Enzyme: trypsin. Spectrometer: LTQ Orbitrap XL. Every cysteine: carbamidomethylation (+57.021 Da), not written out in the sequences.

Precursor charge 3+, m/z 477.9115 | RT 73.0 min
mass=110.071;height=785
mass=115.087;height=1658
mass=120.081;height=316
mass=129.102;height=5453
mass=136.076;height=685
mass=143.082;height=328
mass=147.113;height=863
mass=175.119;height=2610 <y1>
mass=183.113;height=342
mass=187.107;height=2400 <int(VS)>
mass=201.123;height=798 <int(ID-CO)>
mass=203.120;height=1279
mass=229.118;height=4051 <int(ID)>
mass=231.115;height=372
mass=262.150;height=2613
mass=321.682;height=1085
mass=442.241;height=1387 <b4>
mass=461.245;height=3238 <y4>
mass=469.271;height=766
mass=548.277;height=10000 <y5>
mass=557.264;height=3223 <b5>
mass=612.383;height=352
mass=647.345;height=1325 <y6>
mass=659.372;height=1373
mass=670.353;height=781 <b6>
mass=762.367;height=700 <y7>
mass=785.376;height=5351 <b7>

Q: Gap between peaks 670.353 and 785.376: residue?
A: The separation is 115.023, consistent with aspartate (D) at residue mass 115.027.

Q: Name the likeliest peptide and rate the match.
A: GRIDN[Deamidated]LDVSSQAR (confidence 0.99)

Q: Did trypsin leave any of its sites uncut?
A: 1 left uncut: after R2.

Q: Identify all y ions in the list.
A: y1, y4, y5, y6 and y7.

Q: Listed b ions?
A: b4, b5, b6 and b7.

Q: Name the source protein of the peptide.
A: ATP synthase subunit alpha (atpA, Q88BX2), residues 15 to 27.